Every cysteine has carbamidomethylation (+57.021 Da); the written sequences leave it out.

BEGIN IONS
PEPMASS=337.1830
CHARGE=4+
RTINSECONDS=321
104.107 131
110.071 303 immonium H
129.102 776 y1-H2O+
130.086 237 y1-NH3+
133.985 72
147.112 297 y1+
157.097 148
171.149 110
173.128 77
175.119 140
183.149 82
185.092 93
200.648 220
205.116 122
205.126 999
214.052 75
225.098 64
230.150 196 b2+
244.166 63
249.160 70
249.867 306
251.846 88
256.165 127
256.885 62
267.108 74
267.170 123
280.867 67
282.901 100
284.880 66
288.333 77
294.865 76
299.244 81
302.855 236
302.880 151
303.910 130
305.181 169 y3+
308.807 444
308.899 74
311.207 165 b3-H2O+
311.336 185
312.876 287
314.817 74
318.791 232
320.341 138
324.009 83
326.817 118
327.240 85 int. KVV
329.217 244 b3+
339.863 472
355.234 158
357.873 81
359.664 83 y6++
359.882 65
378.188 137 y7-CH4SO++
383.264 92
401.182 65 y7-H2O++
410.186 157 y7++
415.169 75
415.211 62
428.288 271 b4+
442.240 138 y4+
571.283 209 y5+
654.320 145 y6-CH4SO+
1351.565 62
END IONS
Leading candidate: TKVVVTM[Oxidation]EHSAK [99%]
Calculated mass: 1344.7071 Da; Mass error: -3.1 ppm; Share of listed intensity explained: 35%; Cleavages seen: 9 of 11; Source protein: Succinyl-CoA:3-ketoacid coenzyme A transferase 1, mitochondrial (Oxct1, Q9D0K2); Species: Mus musculus; Neutral mass: 1344.703 Da; Residues the ladder does not order: T1-K2, S10-A11

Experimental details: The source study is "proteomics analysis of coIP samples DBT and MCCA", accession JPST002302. Material from Mus musculus was analysed. Experimental condition: genotype: wild type; treatment: IgG control pull-down. Proteins were cut into peptides with trypsin. For these measurements the instrument was Q Exactive and fragmentation was done by HCD.